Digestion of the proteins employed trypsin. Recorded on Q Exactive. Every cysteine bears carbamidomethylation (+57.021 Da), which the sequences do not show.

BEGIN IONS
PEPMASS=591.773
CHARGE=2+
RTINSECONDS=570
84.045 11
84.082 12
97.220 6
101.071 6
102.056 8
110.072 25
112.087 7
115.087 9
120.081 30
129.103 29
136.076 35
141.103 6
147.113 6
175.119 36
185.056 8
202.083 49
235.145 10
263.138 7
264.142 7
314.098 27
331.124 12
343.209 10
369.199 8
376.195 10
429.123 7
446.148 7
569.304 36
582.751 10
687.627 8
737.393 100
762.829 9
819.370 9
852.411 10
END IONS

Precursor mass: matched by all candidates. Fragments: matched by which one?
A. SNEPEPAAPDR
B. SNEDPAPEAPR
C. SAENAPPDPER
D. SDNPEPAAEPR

Selected: B, SNEDPAPEAPR. b and y ions matched in the spectrum: 4 for A, 9 for B, 1 for C and 1 for D.

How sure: confident, 99%
Fragment matches: 737.393 y7+; 202.083 b2+; 569.304 y5+; 175.119 y1+; 314.098 b3-NH3+; 331.124 b3+; 84.045 Imm-E-H2O; 343.209 y3+; 852.411 y8+; 102.056 Imm-E; 185.056 b2-NH3+; 369.199 y7++; 112.087 Imm-R-NH3; 429.123 b4-NH3+; 446.148 b4+